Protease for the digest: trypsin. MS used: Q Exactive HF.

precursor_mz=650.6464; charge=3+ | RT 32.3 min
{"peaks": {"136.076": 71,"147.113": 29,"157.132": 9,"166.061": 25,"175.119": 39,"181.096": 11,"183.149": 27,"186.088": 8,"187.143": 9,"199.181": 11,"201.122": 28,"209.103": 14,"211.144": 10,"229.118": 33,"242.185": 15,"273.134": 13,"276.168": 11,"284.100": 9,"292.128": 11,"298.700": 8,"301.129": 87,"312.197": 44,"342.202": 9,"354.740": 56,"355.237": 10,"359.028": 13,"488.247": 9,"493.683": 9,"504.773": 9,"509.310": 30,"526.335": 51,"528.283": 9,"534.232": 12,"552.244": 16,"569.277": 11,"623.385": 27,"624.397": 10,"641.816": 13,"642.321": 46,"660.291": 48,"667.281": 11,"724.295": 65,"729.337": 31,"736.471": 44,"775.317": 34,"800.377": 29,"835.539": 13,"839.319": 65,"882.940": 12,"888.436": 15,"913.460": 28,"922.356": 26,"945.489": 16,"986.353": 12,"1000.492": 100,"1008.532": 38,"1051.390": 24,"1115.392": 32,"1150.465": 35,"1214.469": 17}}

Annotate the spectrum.
175.119 y1
276.168 y2
552.244 y4
667.281 y5
724.295 y6
839.319 y7
986.353 y8
493.683 y8++
1115.392 y9
1214.469 y10
242.185 b2
526.335 b5
623.385 b6
312.197 b6++
736.471 b7
835.539 b8
488.247 y4-CH4SO
534.232 y4-H2O
660.291 y6-CH4SO
775.317 y7-CH4SO
922.356 y8-CH4SO
1150.465 y10-CH4SO
509.310 b5-NH3
342.202 int(IVE)

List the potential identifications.
IKVANPIVEM[Oxidation]DGDEM[Oxidation]TR
Assignment confidence: 99%
Also possible: none in contention

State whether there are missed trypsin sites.
1, namely after K2.

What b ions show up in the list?
b2, b5, b6, b7 and b8.

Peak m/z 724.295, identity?
The identity of the m/z 724.295 peak is y6: the last 6 residues (GDEMTR), charge 1+.